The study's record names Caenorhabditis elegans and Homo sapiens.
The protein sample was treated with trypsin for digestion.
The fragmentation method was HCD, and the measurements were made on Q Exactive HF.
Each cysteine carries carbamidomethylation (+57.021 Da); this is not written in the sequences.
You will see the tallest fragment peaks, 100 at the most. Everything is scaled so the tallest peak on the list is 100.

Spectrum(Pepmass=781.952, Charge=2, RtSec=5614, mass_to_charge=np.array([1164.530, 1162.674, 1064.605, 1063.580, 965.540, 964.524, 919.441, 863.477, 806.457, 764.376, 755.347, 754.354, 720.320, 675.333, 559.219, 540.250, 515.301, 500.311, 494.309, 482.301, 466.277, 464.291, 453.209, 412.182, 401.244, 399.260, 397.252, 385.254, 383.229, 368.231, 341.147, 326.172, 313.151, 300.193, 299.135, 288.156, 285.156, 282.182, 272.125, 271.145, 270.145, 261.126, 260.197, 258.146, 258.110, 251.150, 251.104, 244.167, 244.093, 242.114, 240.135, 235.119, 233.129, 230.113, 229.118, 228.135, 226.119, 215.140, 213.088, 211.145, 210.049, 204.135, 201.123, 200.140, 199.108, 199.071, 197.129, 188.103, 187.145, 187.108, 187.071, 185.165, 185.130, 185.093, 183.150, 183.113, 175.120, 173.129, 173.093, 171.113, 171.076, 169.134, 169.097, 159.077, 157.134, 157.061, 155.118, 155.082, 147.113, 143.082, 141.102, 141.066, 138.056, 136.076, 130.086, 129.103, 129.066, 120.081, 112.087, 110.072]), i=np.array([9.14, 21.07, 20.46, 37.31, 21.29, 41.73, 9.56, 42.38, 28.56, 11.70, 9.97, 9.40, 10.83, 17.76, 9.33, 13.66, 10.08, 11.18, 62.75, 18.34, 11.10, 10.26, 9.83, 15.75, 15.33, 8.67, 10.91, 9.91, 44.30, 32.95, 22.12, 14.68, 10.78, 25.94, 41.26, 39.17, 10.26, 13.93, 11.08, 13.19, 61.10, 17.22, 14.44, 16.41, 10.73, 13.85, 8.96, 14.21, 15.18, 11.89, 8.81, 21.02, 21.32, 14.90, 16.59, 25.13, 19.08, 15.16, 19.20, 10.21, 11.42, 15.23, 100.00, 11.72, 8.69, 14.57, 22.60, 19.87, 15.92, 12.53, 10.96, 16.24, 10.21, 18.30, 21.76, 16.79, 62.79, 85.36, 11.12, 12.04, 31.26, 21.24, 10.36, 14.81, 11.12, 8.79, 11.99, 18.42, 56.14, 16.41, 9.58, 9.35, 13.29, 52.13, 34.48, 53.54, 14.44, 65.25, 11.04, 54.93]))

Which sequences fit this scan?
TVSIVVTGPGSAPHLK (0.99)

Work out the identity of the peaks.
110.07 -> immonium H; 129.10 -> y1-H2O; 130.09 -> y1-NH3; 147.11 -> y1; 173.13 -> a2; 183.11 -> b2-H2O; 201.12 -> b2; 240.14 -> int. VTG-H2O; 242.11 -> int. PGS; 258.15 -> int. VTG; 260.20 -> y2; 270.15 -> b3-H2O; 282.18 -> int. VSI-H2O; 288.16 -> b3; 299.14 -> int. GPGS; 300.19 -> int. VSI; 313.15 -> int. TGPG; 383.23 -> b4-H2O; 397.25 -> y3; 399.26 -> int. VSIV; 401.24 -> b4; 482.30 -> b5-H2O; 494.31 -> y4; 500.31 -> b5; 806.46 -> y8; 863.48 -> y9; 964.52 -> y10; 1063.58 -> y11; 1162.67 -> y12

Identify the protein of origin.
Mesocentin (dig-1, Q09165, Caenorhabditis elegans), residues 386 to 401.

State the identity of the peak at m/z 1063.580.
The ion y11 accounts for m/z 1063.580: the last 11 residues (VTGPGSAPHLK), charge 1+.